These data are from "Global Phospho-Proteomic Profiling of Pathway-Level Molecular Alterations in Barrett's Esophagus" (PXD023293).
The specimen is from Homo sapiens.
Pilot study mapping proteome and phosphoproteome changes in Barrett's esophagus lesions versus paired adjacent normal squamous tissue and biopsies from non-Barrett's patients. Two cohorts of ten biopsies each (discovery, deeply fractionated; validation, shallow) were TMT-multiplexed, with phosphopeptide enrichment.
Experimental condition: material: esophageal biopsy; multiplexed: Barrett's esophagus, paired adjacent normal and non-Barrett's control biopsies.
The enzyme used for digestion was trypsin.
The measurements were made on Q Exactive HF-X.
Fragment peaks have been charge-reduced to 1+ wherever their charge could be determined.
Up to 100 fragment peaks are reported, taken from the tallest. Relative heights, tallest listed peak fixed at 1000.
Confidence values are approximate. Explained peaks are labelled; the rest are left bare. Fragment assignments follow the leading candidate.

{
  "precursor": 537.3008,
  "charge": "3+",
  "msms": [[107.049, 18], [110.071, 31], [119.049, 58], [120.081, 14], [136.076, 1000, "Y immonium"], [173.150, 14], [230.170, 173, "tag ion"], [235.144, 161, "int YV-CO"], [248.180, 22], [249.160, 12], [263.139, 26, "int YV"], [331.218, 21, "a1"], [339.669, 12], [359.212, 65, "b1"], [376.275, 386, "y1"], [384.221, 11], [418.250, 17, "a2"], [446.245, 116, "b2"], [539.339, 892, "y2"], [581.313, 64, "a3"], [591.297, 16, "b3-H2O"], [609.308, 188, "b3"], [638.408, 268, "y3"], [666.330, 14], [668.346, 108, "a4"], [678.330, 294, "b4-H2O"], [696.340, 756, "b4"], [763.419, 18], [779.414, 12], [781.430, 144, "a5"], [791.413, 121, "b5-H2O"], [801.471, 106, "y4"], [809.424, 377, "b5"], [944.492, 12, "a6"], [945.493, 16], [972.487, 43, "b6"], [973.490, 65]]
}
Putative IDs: {"[TMT6plex]-ESYSIYVYK[TMT6plex]": "99%"}
Mods: a TMT 6/10/11-plex tag on the N-terminus and a TMT 6/10/11-plex tag on K9
Elemental formula: C71[13C]8H118N12[15N]2O21
Calculated mass: 1608.8805 Da
Explained intensity: 94%
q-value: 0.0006